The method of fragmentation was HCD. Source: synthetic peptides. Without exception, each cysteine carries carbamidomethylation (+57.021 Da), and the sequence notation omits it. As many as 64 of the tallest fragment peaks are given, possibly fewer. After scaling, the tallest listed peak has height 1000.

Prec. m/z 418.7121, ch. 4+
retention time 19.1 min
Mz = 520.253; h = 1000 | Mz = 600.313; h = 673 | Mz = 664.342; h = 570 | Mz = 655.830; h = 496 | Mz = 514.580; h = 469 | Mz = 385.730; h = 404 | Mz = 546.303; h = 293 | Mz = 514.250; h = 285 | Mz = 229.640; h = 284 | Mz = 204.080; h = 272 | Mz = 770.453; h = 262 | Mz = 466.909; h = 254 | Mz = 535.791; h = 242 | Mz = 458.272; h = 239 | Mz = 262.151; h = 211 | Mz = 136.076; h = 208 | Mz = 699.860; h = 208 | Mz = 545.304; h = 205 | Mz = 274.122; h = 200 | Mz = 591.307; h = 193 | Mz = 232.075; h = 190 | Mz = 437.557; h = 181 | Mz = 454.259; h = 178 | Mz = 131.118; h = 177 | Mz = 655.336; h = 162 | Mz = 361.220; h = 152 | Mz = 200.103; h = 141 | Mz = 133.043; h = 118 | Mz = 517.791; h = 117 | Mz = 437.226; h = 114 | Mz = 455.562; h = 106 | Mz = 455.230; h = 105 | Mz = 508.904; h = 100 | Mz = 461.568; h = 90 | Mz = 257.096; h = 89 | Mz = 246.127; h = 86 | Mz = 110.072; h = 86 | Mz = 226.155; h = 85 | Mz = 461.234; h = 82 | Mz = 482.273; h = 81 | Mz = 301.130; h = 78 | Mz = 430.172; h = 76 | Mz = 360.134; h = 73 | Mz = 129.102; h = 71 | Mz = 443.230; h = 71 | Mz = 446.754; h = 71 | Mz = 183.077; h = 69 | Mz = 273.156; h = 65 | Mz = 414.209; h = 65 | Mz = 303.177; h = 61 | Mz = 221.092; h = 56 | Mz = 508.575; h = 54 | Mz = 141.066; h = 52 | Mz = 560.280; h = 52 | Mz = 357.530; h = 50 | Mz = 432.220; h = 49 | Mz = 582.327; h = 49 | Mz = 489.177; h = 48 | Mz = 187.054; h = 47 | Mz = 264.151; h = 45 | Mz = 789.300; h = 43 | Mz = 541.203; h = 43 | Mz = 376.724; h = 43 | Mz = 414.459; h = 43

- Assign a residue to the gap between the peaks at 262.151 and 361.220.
  They sit 99.069 apart, and that matches valine (V) (residue mass 99.068).

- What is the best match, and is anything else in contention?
  ICAQEYHPKSPVSR
Certainty: 0.99

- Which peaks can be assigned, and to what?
  imm H (110.072), imm C(cam) (133.043), imm Y (136.076), int AQ (200.103), int CA-CO (204.080), int PK (226.155), y4 2+ (229.640), int CA (232.075), a2 (246.127), y2 (262.151), y5-H2O 2+ (264.151), y5 2+ (273.156), b2 (274.122), int YH (301.130), y8 3+ (303.177), y9 3+ (357.530), int CAQ (360.134), y3 (361.220), y7-H2O 2+ (376.724), y7 2+ (385.730), p-H2O 4+ (414.209), p-NH3 4+ (414.459), int EYH (430.172), y11 3+ (443.230), y8 2+ (454.259), y4 (458.272), y12 3+ (466.909), int CAQE (489.177), y13 3+ (520.253), y9 2+ (535.791), y5 (545.304), y10-H2O 2+ (591.307), y10 2+ (600.313), y11-H2O 2+ (655.336), y11-NH3 2+ (655.830), y11 2+ (664.342), y12 2+ (699.860), y7 (770.453)

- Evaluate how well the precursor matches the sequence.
  Calculated m/z: 418.7122; error: -0.3 ppm.

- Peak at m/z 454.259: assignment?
  The peak at m/z 454.259 is assigned to y8 2+, which represents the last 8 residues (HPKSPVSR), charge 2+.